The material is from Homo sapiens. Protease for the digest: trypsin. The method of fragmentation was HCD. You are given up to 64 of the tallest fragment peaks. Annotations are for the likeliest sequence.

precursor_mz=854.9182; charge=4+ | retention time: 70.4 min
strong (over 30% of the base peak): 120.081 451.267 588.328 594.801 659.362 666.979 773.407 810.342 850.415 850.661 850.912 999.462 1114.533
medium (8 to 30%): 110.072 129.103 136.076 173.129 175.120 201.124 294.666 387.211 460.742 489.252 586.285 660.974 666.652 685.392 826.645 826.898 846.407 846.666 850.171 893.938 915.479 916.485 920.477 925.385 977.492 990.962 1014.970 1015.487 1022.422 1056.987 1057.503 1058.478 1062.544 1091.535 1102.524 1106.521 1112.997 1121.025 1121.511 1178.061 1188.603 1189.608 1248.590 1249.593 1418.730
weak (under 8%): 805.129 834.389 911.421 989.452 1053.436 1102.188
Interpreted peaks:
* 175.120 = y1
* 451.267 = y3
* 588.328 = y4
* 294.666 = y4++
* 659.362 = y5
* 773.407 = y6
* 387.211 = y6++
* 920.477 = y7
* 460.742 = y7++
* 977.492 = y8
* 489.252 = y8++
* 1091.535 = y9
* 1188.603 = y10
* 594.801 = y10++
* 999.462 = y16++
* 666.652 = y16+++
* 1056.987 = y17++
* 1121.025 = y18++
* 834.389 = y20+++
* 201.124 = b2
* 685.392 = b7
* 915.479 = b9
* 1062.544 = b10
* 1418.730 = b13
* 893.938 = b16++
* 1114.533 = b19++
* 1248.590 = b22++
* 586.285 = y10-NH3++
* 990.962 = y16-NH3++
* 173.129 = a2
* 850.171 = precursor-H2O++++
* 850.415 = precursor-NH3++++
* 810.342 = internal PDRYYD
* 110.072 = Imm-H
* 120.081 = Imm-F
* 136.076 = Imm-Y
* 850.661 = precursor-NH3++++ 13C
* 850.912 = precursor-NH3++++ 13C2
* 916.485 = b9 13C
* 1189.608 = y10 13C
Peptide: LSAGDKLTEFLQDPDRYYDPNGFNAHYLR picked at isotope +1, 90%
Modifications: none | Molecular formula: C154H223N41O48 | Theoretical neutral mass: 3414.6269 Da | Taxon: Homo sapiens